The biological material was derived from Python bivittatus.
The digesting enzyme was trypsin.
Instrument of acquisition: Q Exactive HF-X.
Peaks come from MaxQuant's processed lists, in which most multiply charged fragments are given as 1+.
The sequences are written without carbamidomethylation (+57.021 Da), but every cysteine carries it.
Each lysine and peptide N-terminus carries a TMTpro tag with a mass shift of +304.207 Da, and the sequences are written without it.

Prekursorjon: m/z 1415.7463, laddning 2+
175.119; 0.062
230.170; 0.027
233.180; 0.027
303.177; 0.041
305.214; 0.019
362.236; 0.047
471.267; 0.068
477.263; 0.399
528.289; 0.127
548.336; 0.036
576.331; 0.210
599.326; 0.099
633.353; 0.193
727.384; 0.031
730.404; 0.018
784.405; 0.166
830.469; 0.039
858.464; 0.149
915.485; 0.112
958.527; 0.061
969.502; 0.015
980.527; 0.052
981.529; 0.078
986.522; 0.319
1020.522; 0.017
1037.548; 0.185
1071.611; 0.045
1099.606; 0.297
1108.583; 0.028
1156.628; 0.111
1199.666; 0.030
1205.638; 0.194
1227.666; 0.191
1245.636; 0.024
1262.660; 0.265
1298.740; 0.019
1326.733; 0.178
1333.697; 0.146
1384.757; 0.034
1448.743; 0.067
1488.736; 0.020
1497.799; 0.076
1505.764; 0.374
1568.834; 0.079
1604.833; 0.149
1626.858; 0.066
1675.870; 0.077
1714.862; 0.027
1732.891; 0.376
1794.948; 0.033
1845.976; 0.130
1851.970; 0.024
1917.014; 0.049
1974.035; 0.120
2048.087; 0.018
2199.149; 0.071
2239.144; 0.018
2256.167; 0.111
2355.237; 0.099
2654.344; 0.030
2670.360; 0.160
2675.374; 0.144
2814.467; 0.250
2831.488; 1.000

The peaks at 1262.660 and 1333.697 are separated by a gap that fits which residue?
Observed difference: 71.037. Matching residue: alanine (A). Residue mass: 71.037.

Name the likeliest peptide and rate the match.
  GDVGPQGAIGAVGNAGPAGPVGQAGPAGAR - 99%

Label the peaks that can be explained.
y1 at 175.119 | y3 at 303.177 | intact tag at 305.214 | b1 at 362.236 | y5 at 471.267 | b2 at 477.263 | y6 at 528.289 | a3 at 548.336 | b3 at 576.331 | y7 at 599.326 | b4 at 633.353 | y8 at 727.384 | b5 at 730.404 | y9 at 784.405 | a6 at 830.469 | b6 at 858.464 | b7 at 915.485 | a8 at 958.527 | b8-NH3 at 969.502 | y11 at 980.527 | b8 at 986.522 | y12-NH3 at 1020.522 | y12 at 1037.548 | a9 at 1071.611 | b9 at 1099.606 | y13 at 1108.583 | b10 at 1156.628 | a11 at 1199.666 | y14 at 1205.638 | b11 at 1227.666 | y15-NH3 at 1245.636 | y15 at 1262.660 | a12 at 1298.740 | b12 at 1326.733 | y16 at 1333.697 | b14 at 1497.799 | b15 at 1568.834 | y21-NH3 at 1714.862

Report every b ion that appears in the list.
b1, b2, b3, b4, b5, b6, b7, b8, b9, b10, b11, b12, b14 and b15.